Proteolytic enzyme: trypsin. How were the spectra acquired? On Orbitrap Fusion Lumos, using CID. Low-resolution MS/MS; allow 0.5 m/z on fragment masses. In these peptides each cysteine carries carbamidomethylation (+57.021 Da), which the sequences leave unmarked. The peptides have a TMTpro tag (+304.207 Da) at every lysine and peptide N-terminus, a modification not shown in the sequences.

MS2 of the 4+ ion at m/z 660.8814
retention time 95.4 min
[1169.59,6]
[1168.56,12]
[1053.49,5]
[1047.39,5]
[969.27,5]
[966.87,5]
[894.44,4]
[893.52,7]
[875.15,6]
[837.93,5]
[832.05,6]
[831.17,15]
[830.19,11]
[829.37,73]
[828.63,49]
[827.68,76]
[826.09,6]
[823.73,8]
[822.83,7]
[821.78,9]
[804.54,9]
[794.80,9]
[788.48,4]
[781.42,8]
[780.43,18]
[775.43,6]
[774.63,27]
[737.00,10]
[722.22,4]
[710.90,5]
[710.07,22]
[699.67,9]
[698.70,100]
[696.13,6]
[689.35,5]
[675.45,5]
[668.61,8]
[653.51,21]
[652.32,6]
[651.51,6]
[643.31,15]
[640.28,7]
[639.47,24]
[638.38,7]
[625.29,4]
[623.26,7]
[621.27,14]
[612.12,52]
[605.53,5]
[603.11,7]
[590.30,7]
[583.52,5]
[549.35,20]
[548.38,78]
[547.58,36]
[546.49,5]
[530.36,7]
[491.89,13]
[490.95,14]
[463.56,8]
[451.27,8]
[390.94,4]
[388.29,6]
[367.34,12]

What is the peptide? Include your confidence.
1. AFQELCDHLELKPK: secure, 99%

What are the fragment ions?
698.70 b12^3+, 548.38 y2, 612.12 y5^2+, 547.58 y4^2+, 774.63 b10^2+, 710.07 b9^2+, 653.51 b8^2+, 549.35 y2 13C, 780.43 b4, 831.17 b11^2+, 621.27 y10^3+, 490.95 y3^2+, 1168.56 b7, 737.00 y7^2+, 794.80 y8^2+, 668.61 y6^2+, 451.27 y1, 781.42 b4 13C, 893.52 b5, 1169.59 b7 13C, 651.51 b3, 1053.49 b6, 894.44 b5 13C

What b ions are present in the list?
b3, b4, b5, b6, b7, b8, b9, b10, b11 and b12.

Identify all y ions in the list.
y1, y2, y3, y4, y5, y6, y7, y8 and y10.

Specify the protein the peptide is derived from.
F-actin monooxygenase (Mical3, A0A8I6A4K7), residues 31 to 44.

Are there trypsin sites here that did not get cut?
No missed cleavages.